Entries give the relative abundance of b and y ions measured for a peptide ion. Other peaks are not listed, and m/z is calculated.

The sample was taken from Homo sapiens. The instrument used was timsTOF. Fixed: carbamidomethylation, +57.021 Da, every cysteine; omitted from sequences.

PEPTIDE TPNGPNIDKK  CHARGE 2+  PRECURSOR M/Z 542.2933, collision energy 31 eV
(617.362, 100) <y5>
(390.235, 80) <y3>
(581.268, 69) <b6>
(275.208, 68) <y2>
(503.319, 68) <y4>
(885.479, 63) <y8>
(370.172, 59) <b4>
(714.414, 49) <y6>
(809.379, 49) <b8>
(937.474, 49) <b9>
(771.436, 43) <y7>
(694.352, 41) <b7>
(467.225, 40) <b5>
(982.532, 33) <y9>

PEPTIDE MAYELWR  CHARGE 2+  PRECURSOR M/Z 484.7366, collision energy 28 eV
(766.388, 100) <y5>
(603.325, 45) <y4>
(837.425, 44) <y6>
(474.282, 34) <y3>
(366.148, 25) <b3>
(361.198, 16) <y2>
(794.354, 8) <b6>

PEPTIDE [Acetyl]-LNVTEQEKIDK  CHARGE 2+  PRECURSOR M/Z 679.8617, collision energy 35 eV
(1089.579, 100) <y9>
(270.145, 94) <b2>
(990.510, 92) <y8>
(632.361, 91) <y5>
(889.463, 89) <y7>
(262.140, 76) <y2>
(470.261, 65) <b4>
(369.213, 62) <b3>
(727.362, 61) <b6>
(503.319, 58) <y4>
(984.500, 54) <b8>
(856.405, 54) <b7>
(599.304, 51) <b5>
(1097.584, 51) <b9>
(1203.622, 43) <y10>
(1212.611, 43) <b10>
(760.420, 39) <y6>

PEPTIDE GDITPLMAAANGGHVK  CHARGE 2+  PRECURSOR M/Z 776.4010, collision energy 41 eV
(728.365, 100) <b7>
(753.400, 48) <y8>
(955.478, 45) <y10>
(1068.562, 37) <y11>
(387.187, 33) <b4>
(682.363, 33) <y7>
(1266.662, 28) <y13>
(497.283, 24) <y5>
(824.437, 22) <y9>
(611.326, 22) <y6>
(1165.615, 20) <y12>

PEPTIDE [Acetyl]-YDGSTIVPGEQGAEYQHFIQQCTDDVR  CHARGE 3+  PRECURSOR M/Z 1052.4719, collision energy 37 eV
(605.289, 100) <y5>
(1189.527, 98) <y20^2>
(1389.643, 95) <y24^2>
(1239.061, 83) <y21^2>
(1346.127, 72) <y23^2>
(1475.667, 72) <y26^2>
(1295.603, 67) <y22^2>
(1189.537, 66) <b11>
(389.214, 58) <y3>
(378.130, 57) <b3>
(566.209, 57) <b5>
(765.320, 55) <y6>
(778.362, 54) <b7>
(465.162, 52) <b4>
(321.108, 47) <b2>
(875.415, 47) <b8>
(679.293, 42) <b6>
(1021.437, 36) <y8>
(274.187, 34) <y2>

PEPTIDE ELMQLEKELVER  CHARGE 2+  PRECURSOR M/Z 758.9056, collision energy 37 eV
(1015.578, 100) <y8>
(374.174, 91) <b3>
(243.134, 63) <b2>
(615.317, 56) <b5>
(744.360, 37) <b6>
(502.233, 37) <b4>
(645.357, 33) <y5>
(773.452, 20) <y6>
(1143.637, 19) <y9>

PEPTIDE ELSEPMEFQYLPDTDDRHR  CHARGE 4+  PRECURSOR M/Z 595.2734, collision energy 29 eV
(644.307, 100) <y10^2>
(506.234, 64) <y8^2>
(708.337, 63) <y11^2>
(687.302, 53) <b6>
(781.871, 50) <y12^2>
(911.912, 48) <y14^2>
(457.707, 47) <y7^2>
(583.306, 39) <y4>
(459.209, 38) <b4>
(562.776, 35) <y9^2>
(960.439, 32) <y15^2>
(963.413, 31) <b8>
(400.194, 31) <y6^2>
(846.392, 26) <y13^2>
(816.344, 21) <b7>
(914.407, 19) <y7>
(1254.535, 14) <b10>
(468.279, 12) <y3>
(1091.471, 11) <b9>

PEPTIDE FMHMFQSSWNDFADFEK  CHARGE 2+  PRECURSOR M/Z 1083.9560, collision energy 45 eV
(756.356, 100) <y6>
(822.343, 93) <b6>
(909.375, 80) <b7>
(1258.537, 74) <y10>
(547.216, 72) <b4>
(609.288, 69) <y5>
(1345.570, 68) <y11>
(416.175, 67) <b3>
(423.224, 64) <y3>
(1182.486, 57) <b9>
(1473.628, 53) <y12>
(1620.697, 46) <y13>
(694.284, 37) <b5>

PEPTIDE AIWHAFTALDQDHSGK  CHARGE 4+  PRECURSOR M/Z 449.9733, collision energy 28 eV
(450.215, 100) <y8^2>
(827.420, 99) <b7>
(645.310, 85) <y12^2>
(543.252, 57) <y5>
(786.338, 53) <y7>
(970.459, 52) <y9>
(579.304, 37) <b5>
(899.422, 33) <y8>
(1071.506, 31) <y10>
(671.311, 26) <y6>

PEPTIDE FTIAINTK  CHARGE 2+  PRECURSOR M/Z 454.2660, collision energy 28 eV
(546.325, 100) <y5>
(760.456, 41) <y7>
(546.329, 31) <b5>
(659.409, 28) <y6>
(475.287, 28) <y4>
(362.207, 27) <b3>
(362.203, 19) <y3>
(433.245, 4) <b4>

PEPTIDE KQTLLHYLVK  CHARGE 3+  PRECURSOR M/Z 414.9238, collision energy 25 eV
(386.739, 100) <y6^2>
(548.829, 73) <b9^2>
(361.221, 65) <b6^2>
(442.753, 63) <b7^2>
(522.329, 62) <y4>
(359.265, 60) <y3>
(493.805, 53) <y8^2>
(884.499, 52) <b7>
(659.388, 49) <y5>
(471.293, 48) <b4>
(443.281, 46) <y7^2>
(584.377, 46) <b5>
(772.472, 45) <y6>
(358.208, 39) <b3>
(885.556, 37) <y7>
(499.295, 34) <b8^2>
(557.835, 33) <y9^2>
(721.436, 30) <b6>

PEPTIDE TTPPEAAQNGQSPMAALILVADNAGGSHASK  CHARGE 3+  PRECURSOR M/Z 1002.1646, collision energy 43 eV
(668.325, 100) <b7>
(643.316, 86) <y7>
(613.810, 81) <y13^2>
(1169.084, 71) <y24^2>
(943.423, 64) <y10>
(1105.055, 62) <y23^2>
(1113.528, 60) <y12>
(910.427, 58) <b9>
(597.288, 45) <b6>
(828.396, 45) <y9>
(1226.612, 43) <y13>
(714.353, 41) <y8>
(586.294, 40) <y6>
(1095.506, 37) <b11>

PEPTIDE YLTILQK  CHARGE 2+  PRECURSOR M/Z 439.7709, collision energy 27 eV
(602.387, 100) <y5>
(388.255, 22) <y3>
(715.471, 22) <y6>
(277.155, 13) <b2>
(275.171, 12) <y2>
(378.202, 9) <b3>
(732.429, 7) <b6>
(501.340, 7) <y4>